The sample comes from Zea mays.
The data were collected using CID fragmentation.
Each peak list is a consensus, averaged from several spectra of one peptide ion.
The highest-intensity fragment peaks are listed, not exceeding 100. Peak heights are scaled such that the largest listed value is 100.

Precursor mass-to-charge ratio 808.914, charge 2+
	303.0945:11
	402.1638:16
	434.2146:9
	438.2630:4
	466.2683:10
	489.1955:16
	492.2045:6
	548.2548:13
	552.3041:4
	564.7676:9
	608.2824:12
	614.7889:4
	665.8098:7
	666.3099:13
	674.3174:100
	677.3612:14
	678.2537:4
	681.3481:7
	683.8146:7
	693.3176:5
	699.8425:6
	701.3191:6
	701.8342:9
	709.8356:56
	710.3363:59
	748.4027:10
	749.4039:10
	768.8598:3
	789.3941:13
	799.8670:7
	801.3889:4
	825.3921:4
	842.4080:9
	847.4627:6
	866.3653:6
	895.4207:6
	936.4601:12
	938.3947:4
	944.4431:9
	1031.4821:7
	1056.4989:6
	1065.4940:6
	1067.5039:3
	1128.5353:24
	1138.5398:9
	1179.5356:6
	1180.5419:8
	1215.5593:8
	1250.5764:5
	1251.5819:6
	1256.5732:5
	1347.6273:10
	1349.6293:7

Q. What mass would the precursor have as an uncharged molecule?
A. 1615.813 Da, calculated as (m/z − 1.00728) × 2.

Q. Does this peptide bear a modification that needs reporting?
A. No modification to report.

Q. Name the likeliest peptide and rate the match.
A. VVAPANEFLQNQMR (0.99)

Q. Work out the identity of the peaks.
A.
674.3174,y_11++
710.3363,y_12++ isotope
709.8356,y_12++
789.3941,y_6
548.2548,y_4
936.4601,y_7
1347.6273,y_11
434.2146,y_3
1180.5419,y_9 isotope
665.8098,y_11-NH3++
681.3481,b_7
1251.5819,y_10 isotope
701.3191,y_12-NH3++
1179.5356,y_9
1065.4940,y_8
1250.5764,y_10
438.2630,b_5
552.3041,b_6

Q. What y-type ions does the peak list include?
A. y3, y4, y6, y7, y8, y9, y10, y11 and y12.

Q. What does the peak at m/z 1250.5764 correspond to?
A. m/z 1250.5764 represents y_10, namely the last 10 residues (ANEFLQNQMR), charge 1+.

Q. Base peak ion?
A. The ion observed at m/z 674.3174 is y_11++. It represents the last 11 residues (PANEFLQNQMR), charge 2+.

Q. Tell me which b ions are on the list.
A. b5, b6 and b7.